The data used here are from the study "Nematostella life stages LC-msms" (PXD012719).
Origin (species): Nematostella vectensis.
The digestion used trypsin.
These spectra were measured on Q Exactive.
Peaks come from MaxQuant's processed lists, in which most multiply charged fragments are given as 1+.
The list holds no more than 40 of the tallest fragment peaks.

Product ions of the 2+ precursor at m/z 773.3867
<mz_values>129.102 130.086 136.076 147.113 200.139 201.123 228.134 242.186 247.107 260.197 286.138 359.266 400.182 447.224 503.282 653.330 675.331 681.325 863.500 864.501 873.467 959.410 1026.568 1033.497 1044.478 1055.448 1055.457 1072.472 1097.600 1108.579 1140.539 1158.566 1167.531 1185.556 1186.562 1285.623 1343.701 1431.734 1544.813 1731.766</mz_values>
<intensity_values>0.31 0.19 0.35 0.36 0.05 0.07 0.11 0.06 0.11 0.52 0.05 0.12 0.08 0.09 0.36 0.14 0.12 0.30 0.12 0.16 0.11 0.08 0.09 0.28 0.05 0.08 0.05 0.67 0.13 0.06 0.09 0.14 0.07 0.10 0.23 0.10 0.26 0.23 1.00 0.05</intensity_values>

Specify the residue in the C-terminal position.
Lysine [K].

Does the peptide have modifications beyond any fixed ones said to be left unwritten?
Yes. To report: carbamidomethylation on C6.

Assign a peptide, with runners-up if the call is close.
GDINIC(cam)VVGDPSTAK
How sure: 0.90

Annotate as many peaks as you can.
y1 147.11 | y5 503.28 | y1-H2O 129.10 | y10 1033.50 | y1-NH3 130.09 | y7 675.33 | y9 873.47 | b11 1140.54 | b4 400.18 | y2-NH3 201.12 | b3 286.14 | y2-H2O 200.14

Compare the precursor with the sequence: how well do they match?
Calc. m/z 773.3825, error +5.4 ppm.